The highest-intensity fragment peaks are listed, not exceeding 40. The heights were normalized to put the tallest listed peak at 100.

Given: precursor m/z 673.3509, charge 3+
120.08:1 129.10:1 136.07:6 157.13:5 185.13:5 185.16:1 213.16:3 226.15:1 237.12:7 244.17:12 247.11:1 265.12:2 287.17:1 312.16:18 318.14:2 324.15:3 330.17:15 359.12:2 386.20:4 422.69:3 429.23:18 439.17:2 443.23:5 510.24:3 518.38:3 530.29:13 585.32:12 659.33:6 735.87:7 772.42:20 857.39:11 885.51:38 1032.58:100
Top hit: LATYVDWHFLLESQAPK, 99%
Molecular formula: C96H140N22O26; Theoretical neutral mass: 2017.0309 Da; Intensity explained: 78%; Protein: Amine oxidase [copper-containing] 3 (AOC3, Q16853); Precursor neutral mass: 2017.031 Da; Cleavage: one end was not made by the enzyme
Peak identities:
120.08 1 imm. F
129.10 1 y1-H2O
136.07 6 imm. Y
157.13 5 a2
185.13 5 b2
185.16 1 ?
213.16 3 ?
226.15 1 y2-H2O
237.12 7 int TY-CO
244.17 12 y2
247.11 1 int TY-H2O
265.12 2 int TY
287.17 1 ?
312.16 18 ?
318.14 2 ?
324.15 3 int WH
330.17 15 y6(2+)
359.12 2 ?
386.20 4 ?
422.69 3 ?
429.23 18 ?
439.17 2 int DWH
443.23 5 ?
510.24 3 ?
518.38 3 ?
530.29 13 y5
585.32 12 y10(2+)
659.33 6 y6
735.87 7 y12(2+)
772.42 20 y7
857.39 11 ?
885.51 38 y8
1032.58 100 y9

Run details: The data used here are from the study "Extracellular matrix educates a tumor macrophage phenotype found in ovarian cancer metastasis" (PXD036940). This sample is of Homo sapiens origin. Experimental condition: clinical group: ovarian cancer metastasis; extract: ECM enrichment, urea solubilization, trypsin digest. The enzyme used for digestion was trypsin. The mass spectrometer was Q Exactive.